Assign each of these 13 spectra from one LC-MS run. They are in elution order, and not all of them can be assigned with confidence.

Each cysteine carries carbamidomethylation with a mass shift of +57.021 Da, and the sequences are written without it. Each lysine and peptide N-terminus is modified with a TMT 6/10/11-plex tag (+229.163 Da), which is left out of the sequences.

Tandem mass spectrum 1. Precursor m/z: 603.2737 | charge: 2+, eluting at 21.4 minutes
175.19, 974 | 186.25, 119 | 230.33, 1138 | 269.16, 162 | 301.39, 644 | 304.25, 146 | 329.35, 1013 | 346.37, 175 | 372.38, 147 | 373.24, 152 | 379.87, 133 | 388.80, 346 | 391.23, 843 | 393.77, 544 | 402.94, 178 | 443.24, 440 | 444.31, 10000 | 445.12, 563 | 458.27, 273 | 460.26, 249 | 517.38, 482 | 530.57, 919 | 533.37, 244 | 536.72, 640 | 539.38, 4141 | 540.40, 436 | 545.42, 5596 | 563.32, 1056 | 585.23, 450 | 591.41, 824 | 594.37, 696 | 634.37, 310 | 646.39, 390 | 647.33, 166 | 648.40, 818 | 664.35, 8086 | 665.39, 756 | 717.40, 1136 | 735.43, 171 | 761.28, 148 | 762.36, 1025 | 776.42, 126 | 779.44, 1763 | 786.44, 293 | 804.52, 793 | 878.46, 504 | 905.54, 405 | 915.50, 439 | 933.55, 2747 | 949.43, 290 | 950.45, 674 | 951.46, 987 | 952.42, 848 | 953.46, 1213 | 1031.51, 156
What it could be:
1. VDFGSS[+79.9663]ER	0.65
2. VDFGS[+79.9663]SER	0.35
The site of the modification is ambiguous.
Interpreted peaks, assuming the first:
y1	175.19
y2	304.25
y6	762.36
b1	329.35
b2	444.31
b3	591.41
b4	648.40
b5	735.43
b7	1031.51
y3-H3PO4	373.24
y4-H3PO4	460.26
y5-H3PO4	517.38
y6-H3PO4	664.35
y7-H3PO4	779.44
b5-H2O	717.40
b6-H3PO4	804.52
b7-H3PO4	933.55
a1	301.39
a3	563.32
prec-H2O^2	594.37
b2 iso1	445.12
y6-H3PO4 iso1	665.39

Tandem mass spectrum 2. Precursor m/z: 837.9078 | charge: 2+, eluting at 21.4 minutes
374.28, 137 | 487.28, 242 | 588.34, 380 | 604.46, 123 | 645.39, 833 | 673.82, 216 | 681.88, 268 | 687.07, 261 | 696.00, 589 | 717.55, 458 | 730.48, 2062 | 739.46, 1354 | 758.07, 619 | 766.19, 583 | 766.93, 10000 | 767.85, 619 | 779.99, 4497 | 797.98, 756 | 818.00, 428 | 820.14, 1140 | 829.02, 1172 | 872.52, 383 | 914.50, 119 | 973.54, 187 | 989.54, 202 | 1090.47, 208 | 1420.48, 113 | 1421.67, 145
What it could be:
1. GSLTGVQTCRTS[+79.9663]V	0.70
2. GSLTGVQTCRT[+79.9663]SV	0.25
The site of the modification is ambiguous.
Interpreted peaks, assuming the first:
b2	374.28
b3	487.28
b4	588.34
b5	645.39
b7	872.52
b8	973.54
b11^2	696.00
y9-H3PO4	989.54
y10-H3PO4	1090.47
b12-H3PO4^2	730.48
prec-H2O^2	829.02

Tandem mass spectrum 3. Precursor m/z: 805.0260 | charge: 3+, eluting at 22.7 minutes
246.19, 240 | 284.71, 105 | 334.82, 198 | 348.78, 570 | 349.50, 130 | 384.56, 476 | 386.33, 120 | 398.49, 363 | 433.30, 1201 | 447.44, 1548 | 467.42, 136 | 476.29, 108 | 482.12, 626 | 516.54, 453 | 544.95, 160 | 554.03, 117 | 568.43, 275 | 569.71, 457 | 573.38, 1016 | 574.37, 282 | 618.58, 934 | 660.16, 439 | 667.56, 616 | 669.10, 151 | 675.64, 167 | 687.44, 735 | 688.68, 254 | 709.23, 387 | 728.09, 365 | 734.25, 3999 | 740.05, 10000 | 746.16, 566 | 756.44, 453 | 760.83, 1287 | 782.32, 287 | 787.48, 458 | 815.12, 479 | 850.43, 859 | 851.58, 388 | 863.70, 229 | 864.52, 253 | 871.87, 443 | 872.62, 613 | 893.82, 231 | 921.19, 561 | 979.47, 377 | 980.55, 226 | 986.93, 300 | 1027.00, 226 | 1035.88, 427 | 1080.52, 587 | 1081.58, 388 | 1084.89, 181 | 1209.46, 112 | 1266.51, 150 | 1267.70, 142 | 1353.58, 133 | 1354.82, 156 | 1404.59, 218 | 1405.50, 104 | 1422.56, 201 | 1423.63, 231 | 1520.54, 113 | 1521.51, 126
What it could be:
1. RIS[+79.9663]QVS[+79.9663]SGETEYNPTEAR	0.65
2. RIS[+79.9663]QVSS[+79.9663]GETEYNPTEAR	0.35
The site of the modification is ambiguous.
Interpreted peaks, assuming the first:
y2	246.19
y5	573.38
y6	687.44
y7	850.43
y8	979.47
y9	1080.52
y11	1266.51
y12	1353.58
y13	1520.54
y13^2	760.83
b1	386.33
b5^2	447.44
b9^2	667.56
b11^2	782.32
y13-H3PO4	1422.56
b3-H3PO4	568.43
b4-H3PO4^2	348.78
b5-H3PO4^2	398.49
b6-H3PO4^2	482.12
b9-H3PO4^2	618.58
b12-H3PO4^2	815.12
b13-H3PO4^2	871.87
b16-H3PO4^2	1035.88
y7 iso1	851.58
y8 iso1	980.55
y9 iso1	1081.58
y11 iso1	1267.70

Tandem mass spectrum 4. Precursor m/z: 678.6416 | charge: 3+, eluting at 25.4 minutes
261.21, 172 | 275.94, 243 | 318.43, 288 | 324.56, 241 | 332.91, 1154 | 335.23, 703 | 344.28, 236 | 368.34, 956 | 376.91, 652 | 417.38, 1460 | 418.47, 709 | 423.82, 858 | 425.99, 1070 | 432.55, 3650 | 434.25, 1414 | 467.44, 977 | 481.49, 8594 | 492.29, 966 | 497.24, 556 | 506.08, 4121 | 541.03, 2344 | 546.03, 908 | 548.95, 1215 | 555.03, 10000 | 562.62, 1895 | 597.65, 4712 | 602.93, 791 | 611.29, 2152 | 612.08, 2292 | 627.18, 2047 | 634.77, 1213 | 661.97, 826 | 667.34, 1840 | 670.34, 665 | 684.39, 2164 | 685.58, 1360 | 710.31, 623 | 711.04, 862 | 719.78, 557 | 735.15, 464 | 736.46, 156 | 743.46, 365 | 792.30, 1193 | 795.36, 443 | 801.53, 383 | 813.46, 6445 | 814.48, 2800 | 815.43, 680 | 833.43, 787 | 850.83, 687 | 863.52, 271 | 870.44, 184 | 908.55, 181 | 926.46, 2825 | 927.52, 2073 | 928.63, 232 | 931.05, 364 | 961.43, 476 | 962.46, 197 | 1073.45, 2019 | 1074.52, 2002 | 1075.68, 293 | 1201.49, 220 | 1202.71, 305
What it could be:
1. NHS[+79.9663]NAQFIESYVCR	0.99
Molecular formula: C81[13C]4H130N24[15N]O29PS | Share of listed intensity explained: 71% | Bond coverage: 9 of 13 | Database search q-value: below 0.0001
Interpreted peaks:
y2	335.23
y3	434.25
y4	597.65
y5	684.39
y6	813.46
y7	926.46
y8	1073.45
y9	1201.49
b1	344.28
b5	833.43
b6	961.43
b7^2	555.03
b8^2	611.29
y6-H2O	795.36
b3-H3PO4^2	275.94
b4-H3PO4^2	332.91
b5-H3PO4^2	368.34
b6-H3PO4	863.52
b6-H3PO4^2	432.55
b7-H3PO4^2	506.08
b7-H2O^2	546.03
b8-H3PO4^2	562.62
b9-H3PO4^2	627.18
b10-H3PO4^2	670.34
b12-H3PO4^2	801.53
b5^2 or y3-NH3	417.38
b6^2 or b2	481.49
y6 iso1	814.48
y7 iso1	927.52
b6 iso1	962.46

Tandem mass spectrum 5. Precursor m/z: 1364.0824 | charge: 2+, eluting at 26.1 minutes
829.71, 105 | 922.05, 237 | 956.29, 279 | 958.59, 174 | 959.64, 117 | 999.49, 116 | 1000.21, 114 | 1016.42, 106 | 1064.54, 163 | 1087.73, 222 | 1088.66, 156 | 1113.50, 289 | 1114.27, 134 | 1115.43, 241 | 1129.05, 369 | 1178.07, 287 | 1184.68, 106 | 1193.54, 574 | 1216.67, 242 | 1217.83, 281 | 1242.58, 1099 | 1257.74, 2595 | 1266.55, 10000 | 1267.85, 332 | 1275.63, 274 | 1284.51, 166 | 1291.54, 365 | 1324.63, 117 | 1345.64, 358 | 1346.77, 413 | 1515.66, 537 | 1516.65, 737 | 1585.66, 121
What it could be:
1. LEKEEEEGIS[+79.9663]QES[+79.9663]SEEEQ	0.35
2. LEKEEEEGIS[+79.9663]QESS[+79.9663]EEEQ	0.30
3. LEKEEEEGISQES[+79.9663]S[+79.9663]EEEQ	0.25
The site of the modification is ambiguous.
Interpreted peaks, assuming the first:
b5	1087.73
b6	1216.67
b7	1345.64
b9	1515.66
y11-H3PO4	1284.51
b5 iso1	1088.66

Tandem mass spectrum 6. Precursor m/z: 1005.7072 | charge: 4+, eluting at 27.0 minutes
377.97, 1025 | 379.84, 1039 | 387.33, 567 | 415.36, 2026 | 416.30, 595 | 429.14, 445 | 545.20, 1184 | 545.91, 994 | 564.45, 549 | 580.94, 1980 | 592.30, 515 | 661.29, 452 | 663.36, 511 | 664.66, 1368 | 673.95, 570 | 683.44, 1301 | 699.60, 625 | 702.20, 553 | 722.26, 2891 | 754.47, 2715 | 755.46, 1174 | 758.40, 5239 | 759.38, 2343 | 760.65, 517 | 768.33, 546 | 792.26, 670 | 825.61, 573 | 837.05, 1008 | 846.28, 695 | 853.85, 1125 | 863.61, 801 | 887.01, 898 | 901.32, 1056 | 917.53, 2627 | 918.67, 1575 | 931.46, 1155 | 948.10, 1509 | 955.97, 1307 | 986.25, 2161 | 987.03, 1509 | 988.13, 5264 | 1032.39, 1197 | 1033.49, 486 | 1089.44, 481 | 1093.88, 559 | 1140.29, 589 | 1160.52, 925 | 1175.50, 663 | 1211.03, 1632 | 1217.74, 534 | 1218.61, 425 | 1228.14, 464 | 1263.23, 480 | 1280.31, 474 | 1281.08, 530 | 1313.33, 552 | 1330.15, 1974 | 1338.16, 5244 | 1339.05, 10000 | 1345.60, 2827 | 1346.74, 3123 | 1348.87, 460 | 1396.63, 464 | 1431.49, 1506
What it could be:
1. GQPGNAYDGAGQPSAAYLSM[+15.9949]SQGAVANANST[+79.9663]PPPYER	0.55
2. GQPGNAYDGAGQPSAAYLSM[+15.9949]SQGAVANANS[+79.9663]TPPPYER	0.45
The site of the modification is ambiguous.
Interpreted peaks, assuming the first:
y4	564.45
y5	661.29
y6	758.40
y6^2	379.84
y11^2	663.36
y12	1396.63
y25^2	1338.16
b2	415.36
b5	683.44
b6	754.47
b6^2	377.97
b7	917.53
b8	1032.39
b9	1089.44
b10	1160.52
b10^2	580.94
b11	1217.74
b12	1345.60
b24^2	1263.23
y13-H3PO4^2	699.60
y19-H3PO4^2	988.13
b26-H2O^2	1339.05
a2	387.33
b2 iso1	416.30
b6 iso1	755.46
y6 iso1	759.38
b7 iso1	918.67
b8 iso1	1033.49

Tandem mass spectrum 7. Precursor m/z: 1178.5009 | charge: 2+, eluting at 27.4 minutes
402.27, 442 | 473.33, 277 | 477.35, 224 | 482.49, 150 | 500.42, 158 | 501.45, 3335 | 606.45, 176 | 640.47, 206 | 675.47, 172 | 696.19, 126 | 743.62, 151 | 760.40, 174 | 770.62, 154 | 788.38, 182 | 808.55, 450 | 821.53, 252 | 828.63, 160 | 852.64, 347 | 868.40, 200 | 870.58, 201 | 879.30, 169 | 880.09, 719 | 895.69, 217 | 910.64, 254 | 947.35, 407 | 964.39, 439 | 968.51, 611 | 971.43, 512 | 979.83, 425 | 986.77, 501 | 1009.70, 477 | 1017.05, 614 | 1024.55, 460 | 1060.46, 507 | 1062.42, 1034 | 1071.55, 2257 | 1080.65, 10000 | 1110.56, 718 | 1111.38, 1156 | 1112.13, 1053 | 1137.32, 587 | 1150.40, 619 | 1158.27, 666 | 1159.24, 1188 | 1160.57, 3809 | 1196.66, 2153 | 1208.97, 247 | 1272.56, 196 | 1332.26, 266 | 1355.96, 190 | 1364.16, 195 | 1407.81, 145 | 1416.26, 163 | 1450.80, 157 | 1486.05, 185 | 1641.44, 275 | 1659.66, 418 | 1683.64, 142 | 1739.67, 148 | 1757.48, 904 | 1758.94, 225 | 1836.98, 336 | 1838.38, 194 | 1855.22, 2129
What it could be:
1. TAVPPLSEGDGYS[+79.9663]S[+79.9663]ENTSR	0.80
2. TAVPPLSEGDGYS[+79.9663]SENTS[+79.9663]R	0.05
The site of the modification is ambiguous.
Interpreted peaks, assuming the first:
y4	477.35
y9	1160.57
y11	1332.26
b2	402.27
b3	501.45
b6	808.55
b7	895.69
b8	1024.55
b10	1196.66
y6-H3PO4	675.47
y9-H3PO4	1062.42
y16-H3PO4	1757.48
y18-H3PO4^2	964.39
a3	473.33

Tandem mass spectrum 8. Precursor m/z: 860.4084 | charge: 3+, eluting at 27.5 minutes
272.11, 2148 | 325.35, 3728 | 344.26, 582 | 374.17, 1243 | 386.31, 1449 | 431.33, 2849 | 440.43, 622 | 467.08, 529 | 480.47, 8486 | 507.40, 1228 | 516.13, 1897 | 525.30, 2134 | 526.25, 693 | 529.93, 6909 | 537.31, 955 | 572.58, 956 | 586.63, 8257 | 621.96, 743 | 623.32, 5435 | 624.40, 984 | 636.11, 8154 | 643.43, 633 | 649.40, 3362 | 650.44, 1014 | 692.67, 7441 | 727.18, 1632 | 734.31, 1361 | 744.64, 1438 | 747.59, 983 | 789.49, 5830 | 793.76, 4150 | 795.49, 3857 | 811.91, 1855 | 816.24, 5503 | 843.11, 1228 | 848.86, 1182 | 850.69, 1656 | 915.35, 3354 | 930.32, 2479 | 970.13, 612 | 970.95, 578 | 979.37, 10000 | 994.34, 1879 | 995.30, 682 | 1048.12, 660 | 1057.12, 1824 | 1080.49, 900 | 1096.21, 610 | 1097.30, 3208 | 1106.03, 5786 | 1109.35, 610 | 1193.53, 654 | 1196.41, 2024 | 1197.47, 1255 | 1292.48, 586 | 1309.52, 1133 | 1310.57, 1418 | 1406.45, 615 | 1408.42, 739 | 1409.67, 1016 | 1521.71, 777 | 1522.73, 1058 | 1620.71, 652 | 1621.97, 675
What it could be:
1. RPPS[+79.9663]PDVIVLSDNEQPSS[+79.9663]PR	0.95
Molecular formula: C101[13C]4H174N29[15N]O41P2 | Share of listed intensity explained: 75% | Bond coverage: 12 of 19 | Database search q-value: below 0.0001
Interpreted peaks:
y2	272.11
y5	623.32
y8	994.34
y9	1109.35
y10	1196.41
y11	1309.52
y12	1408.42
y13	1521.71
y14	1620.71
y19^2	1097.30
b1	386.31
b6^2	480.47
b7^2	529.93
b9^2	636.11
b10^2	692.67
b12^2	793.76
b13^2	850.69
b14^2	915.35
b15^2	979.37
y5-H3PO4	525.30
y6-NH3	734.31
y11-NH3	1292.48
y12-H3PO4	1310.57
y14-H3PO4	1522.73
b4-H3PO4	649.40
b4-H3PO4^2	325.35
b6-H3PO4^2	431.33
b8-H3PO4^2	537.31
b10-H3PO4^2	643.43
b12-H3PO4^2	744.64
b15-H3PO4^2	930.32
b15-H2O^2	970.13
b18-H3PO4^2	1106.03
b4^2 or b5-H3PO4^2	374.17
b8^2 or b9-H3PO4^2	586.63
y5 iso1	624.40
b4-H3PO4 iso1	650.44
y8 iso1	995.30
y10 iso1	1197.47

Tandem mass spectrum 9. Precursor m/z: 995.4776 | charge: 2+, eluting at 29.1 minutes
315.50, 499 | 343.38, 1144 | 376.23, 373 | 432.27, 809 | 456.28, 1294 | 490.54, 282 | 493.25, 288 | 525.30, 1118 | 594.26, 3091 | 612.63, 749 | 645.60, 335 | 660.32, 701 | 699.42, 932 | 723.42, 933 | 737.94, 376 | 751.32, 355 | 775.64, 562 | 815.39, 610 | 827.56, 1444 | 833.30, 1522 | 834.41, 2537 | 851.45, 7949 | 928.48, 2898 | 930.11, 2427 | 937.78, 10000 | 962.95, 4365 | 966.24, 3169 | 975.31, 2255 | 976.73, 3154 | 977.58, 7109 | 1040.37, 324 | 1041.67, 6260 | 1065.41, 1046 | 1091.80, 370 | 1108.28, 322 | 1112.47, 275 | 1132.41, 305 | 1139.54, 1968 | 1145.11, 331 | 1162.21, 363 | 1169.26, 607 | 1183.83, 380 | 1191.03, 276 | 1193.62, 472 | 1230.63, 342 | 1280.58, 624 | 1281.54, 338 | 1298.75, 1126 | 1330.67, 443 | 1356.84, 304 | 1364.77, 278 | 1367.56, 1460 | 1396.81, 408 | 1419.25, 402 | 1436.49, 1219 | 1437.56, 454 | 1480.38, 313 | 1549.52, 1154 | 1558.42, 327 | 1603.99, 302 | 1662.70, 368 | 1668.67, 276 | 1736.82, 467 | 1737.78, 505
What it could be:
1. LIS[+79.9663]SSQVDQETGFNR	0.90
2. LISS[+79.9663]SQVDQETGFNR	0.05
The site of the modification is ambiguous.
Molecular formula: C78[13C]4H134N22[15N]O32P | Share of listed intensity explained: 47% | Bond coverage: 11 of 14 | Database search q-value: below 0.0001
Interpreted peaks, assuming the first:
y4	493.25
y5	594.26
y6	723.42
y7	851.45
y8	966.24
y9	1065.41
y10	1193.62
y11	1280.58
y12	1367.56
b1	343.38
b2	456.28
b8	1139.54
y7-H2O	833.30
y7-NH3	834.41
y13-H3PO4	1436.49
y14-H2O^2	815.39
b3-H3PO4	525.30
b5-H3PO4	699.42
b6-H3PO4	827.56
b8-H3PO4	1041.67
b10-H3PO4	1298.75
y11 iso1	1281.54
y13-H3PO4 iso1	1437.56

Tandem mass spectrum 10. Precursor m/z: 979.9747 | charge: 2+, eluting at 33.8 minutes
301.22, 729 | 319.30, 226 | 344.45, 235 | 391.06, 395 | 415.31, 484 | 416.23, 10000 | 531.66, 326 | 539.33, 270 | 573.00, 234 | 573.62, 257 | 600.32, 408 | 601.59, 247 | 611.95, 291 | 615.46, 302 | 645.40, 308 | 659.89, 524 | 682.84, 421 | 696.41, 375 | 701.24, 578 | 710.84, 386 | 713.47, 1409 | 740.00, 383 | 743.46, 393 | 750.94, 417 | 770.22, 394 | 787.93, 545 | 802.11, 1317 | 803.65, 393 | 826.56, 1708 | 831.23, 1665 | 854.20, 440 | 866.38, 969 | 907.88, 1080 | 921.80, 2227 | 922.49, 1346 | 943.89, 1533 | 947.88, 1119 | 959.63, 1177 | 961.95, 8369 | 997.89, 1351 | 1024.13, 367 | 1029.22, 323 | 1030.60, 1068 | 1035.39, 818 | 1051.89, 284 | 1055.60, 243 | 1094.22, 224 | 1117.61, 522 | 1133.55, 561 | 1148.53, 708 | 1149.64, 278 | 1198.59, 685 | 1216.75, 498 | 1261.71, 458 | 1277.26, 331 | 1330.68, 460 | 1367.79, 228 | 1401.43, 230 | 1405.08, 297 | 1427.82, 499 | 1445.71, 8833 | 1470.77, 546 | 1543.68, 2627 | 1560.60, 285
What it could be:
1. ADPSLLGFSVNAS[+79.9663]SER	0.85
2. ADPSLLGFSVNASS[+79.9663]ER	0.10
The site of the modification is ambiguous.
Molecular formula: C78[13C]4H133N21[15N]O31P | Share of listed intensity explained: 49% | Bond coverage: 9 of 15 | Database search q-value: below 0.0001
Interpreted peaks, assuming the first:
y10	1133.55
y14	1543.68
b1	301.22
b2	416.23
b4	600.32
b5	713.47
b6	826.56
b8	1030.60
b9	1117.61
b10	1216.75
b11	1330.68
y6-H3PO4	645.40
y10-H3PO4	1035.39
y11-H3PO4	1148.53
y12-H3PO4	1261.71
y14-H3PO4	1445.71
b5-NH3	696.41
b13-H3PO4	1470.77
y11-H3PO4 iso1	1149.64

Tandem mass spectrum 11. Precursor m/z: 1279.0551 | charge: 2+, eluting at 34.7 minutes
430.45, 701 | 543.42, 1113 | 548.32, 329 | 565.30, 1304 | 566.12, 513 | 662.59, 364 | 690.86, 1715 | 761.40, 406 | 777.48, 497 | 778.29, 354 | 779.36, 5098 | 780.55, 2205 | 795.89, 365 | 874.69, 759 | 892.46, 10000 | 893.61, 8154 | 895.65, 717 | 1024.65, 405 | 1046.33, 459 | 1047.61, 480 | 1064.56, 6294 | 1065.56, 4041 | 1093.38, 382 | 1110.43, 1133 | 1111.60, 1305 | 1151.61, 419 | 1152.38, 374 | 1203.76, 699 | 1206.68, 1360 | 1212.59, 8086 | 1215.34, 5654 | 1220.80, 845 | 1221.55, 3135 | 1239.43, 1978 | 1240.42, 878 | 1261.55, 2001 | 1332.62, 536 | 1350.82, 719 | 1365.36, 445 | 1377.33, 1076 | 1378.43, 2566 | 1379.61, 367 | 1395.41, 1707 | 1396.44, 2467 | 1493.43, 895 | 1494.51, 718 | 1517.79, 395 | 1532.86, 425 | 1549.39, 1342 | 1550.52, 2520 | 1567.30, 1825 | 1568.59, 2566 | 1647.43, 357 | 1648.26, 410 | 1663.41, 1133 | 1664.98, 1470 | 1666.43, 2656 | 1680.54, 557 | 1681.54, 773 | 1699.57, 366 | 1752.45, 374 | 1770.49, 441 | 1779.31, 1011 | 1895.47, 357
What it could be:
1. LSLFSDGDSS[+79.9663]ESEDTLSSSER	0.95
Molecular formula: C98[13C]4H163N25[15N]O48P | Share of listed intensity explained: 41% | Bond coverage: 10 of 20 | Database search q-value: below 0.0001
Interpreted peaks:
y5	565.30
y7	779.36
y10	1110.43
y11	1239.43
y13	1493.43
b2	430.45
b3	543.42
b5	777.48
b6	892.46
b8	1064.56
b9	1151.61
y5-NH3	548.32
y7-H2O	761.40
y10-NH3	1093.38
y13-H3PO4	1395.41
y14-H2O^2	795.89
b8-H2O	1046.33
b10-H3PO4	1220.80
b14-H3PO4	1680.54
a4	662.59
y5 iso1	566.12
y7 iso1	780.55
b8 iso1	1065.56
y11 iso1	1240.42
y13 iso1	1494.51

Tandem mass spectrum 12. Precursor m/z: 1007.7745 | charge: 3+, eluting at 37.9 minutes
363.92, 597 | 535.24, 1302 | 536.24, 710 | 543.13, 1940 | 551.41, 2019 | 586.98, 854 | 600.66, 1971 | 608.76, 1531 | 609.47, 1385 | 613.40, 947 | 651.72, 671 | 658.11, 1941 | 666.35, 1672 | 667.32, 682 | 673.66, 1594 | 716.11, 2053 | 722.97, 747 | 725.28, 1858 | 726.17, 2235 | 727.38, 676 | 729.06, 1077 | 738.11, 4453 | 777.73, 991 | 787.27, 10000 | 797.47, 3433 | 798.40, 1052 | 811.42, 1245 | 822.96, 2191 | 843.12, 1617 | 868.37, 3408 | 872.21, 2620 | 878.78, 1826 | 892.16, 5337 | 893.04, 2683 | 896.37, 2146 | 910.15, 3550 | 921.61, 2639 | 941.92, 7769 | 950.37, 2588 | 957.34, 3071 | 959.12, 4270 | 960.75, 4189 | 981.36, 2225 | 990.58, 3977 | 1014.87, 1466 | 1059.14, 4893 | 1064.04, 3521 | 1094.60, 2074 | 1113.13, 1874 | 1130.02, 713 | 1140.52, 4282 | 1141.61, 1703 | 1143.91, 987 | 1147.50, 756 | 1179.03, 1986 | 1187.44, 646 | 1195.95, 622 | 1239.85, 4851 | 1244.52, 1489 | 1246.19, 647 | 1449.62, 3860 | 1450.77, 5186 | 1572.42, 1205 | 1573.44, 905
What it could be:
1. RGTS[+79.9663]LMEDDEEPIVEDVMMSSEGR	0.75
2. RGT[+79.9663]SLMEDDEEPIVEDVMMSSEGR	0.20
The site of the modification is ambiguous.
Interpreted peaks, assuming the first:
y5	535.24
y6	666.35
y7	797.47
y8	896.37
y10	1140.52
y13	1449.62
y13^2	725.28
b7^2	543.13
b8^2	600.66
b9^2	658.11
b11^2	787.27
b13^2	892.16
b14^2	941.92
b17^2	1113.13
b19^2	1244.52
b4-H3PO4	613.40
b5-H3PO4^2	363.92
b8-H3PO4^2	551.41
b9-H3PO4^2	608.76
b10-H3PO4^2	673.66
b11-H3PO4^2	738.11
b13-H3PO4^2	843.12
b15-H3PO4^2	957.34
b16-H3PO4^2	1014.87
b18-H3PO4^2	1130.02
y21^2 or y11	1239.85
y6 iso1	667.32
y7 iso1	798.40
y10 iso1	1141.61

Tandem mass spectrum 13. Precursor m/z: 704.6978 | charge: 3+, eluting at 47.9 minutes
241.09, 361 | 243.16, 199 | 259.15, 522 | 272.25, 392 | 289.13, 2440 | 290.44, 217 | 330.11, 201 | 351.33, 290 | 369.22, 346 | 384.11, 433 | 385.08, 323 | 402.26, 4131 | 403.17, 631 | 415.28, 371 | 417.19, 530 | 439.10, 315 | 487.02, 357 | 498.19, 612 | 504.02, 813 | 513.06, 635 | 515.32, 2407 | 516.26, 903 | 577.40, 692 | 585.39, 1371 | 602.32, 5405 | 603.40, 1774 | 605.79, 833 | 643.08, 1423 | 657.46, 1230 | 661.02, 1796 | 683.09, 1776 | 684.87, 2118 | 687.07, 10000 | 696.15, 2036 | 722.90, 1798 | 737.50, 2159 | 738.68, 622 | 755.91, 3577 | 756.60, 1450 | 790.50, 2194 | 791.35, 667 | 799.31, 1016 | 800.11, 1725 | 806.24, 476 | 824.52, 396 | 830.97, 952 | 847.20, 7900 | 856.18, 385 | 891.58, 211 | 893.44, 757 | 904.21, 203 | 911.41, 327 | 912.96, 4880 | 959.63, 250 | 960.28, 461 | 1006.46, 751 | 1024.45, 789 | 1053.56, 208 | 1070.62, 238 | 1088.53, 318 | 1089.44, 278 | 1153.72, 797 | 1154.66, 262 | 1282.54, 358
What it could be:
1. NS[+79.9663]LISSLEEEVSILNR	0.95
Molecular formula: C84[13C]4H152N22[15N]O34P | Share of listed intensity explained: 58% | Bond coverage: 11 of 15 | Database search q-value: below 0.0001
Interpreted peaks:
y2	289.13
y3	402.26
y4	515.32
y5	602.32
y6^2	351.33
y8	959.63
y9	1088.53
b4	737.50
b5	824.52
b6	911.41
b7	1024.45
b8	1153.72
b8^2	577.40
b9	1282.54
b11^2	755.91
b12^2	799.31
b14^2	912.96
y5-NH3	585.39
b6-H2O	893.44
b7-H2O	1006.46
b10-H3PO4^2	657.46
b12-H2O^2	790.50
b13-H2O^2	847.20
y3 iso1	403.17
y4 iso1	516.26
y5 iso1	603.40
b4 iso1	738.68
y9 iso1	1089.44
b8 iso1	1154.66

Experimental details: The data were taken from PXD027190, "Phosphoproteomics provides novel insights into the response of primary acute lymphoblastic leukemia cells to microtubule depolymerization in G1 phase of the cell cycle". The analysed material came from Homo sapiens. Sample details: strain: ALL-5 primary acute lymphoblastic leukemia cells; material: cells (G1 phase, elutriated); health: acute lymphoblastic leukemia; medium: Iscove's Modified Dulbecco's Medium with supplements; extract: phosphopeptide enriched (TiO2 and Fe-NTA). The digestion used trypsin. Spectra from Orbitrap Fusion Lumos. Fragment masses are of low resolution, good to about 0.5 m/z.